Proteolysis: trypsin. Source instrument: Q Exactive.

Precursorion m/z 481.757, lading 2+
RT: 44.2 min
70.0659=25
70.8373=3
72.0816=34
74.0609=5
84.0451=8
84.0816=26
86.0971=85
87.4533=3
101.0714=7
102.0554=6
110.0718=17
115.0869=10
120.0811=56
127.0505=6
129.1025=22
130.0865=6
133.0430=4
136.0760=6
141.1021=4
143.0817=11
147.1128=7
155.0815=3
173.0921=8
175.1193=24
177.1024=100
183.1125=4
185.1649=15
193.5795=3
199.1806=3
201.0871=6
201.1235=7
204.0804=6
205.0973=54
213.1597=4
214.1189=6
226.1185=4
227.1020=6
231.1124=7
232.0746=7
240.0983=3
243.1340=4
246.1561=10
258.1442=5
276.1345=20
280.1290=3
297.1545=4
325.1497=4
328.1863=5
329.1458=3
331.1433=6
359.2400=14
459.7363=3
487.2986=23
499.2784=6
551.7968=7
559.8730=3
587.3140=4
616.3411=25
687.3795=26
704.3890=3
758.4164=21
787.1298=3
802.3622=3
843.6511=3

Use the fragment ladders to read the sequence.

For the precursor at m/z 481.757 in charge state 2+, the neutral mass is 961.499 Da.

y series, C-terminal residue first, counted from water plus a proton (19.018):
y1 175.1193: +156.1015 = R
y2 246.1561: +71.0368 = A
y3 359.2400: +113.0839 = L/I
y4 487.2986: +128.0586 = Q
y5 616.3411: +129.0425 = E
y6 687.3795: +71.0384 = A
y7 758.4164: +71.0369 = A
Last y ion to whole peptide (MH+): 204.09 = possibly F + G

b series (read from the N-terminus; start 1.007, a proton):
b2 205.0973: +204.0900 = possibly F + G
b3 276.1345: +71.0372 = A

So far the sequence reads <204.0900>AAEQLAR, with masses in place of the unread parts. L is written for L/I.

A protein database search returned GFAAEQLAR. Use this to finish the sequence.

204.0900: GF, 204.090 by calculation
The whole peptide comes to 961.498 Da, against 961.499 measured.

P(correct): 99%
Identified fragments: a2 177.1024; imm(L/I) 86.0971; imm(F) 120.0811; b2 205.0973; y6 687.3795; y5 616.3411; y1 175.1193; y4 487.2986; y7 758.4164; b3 276.1345; y3 359.2400; int AA 143.0817; int AA-CO 115.0869; y2 246.1561; imm(E-H2O) 84.0451; int AE-CO 173.0921; imm(Q) 101.0714; imm(E) 102.0554; int AE 201.0871; int AEQ 329.1458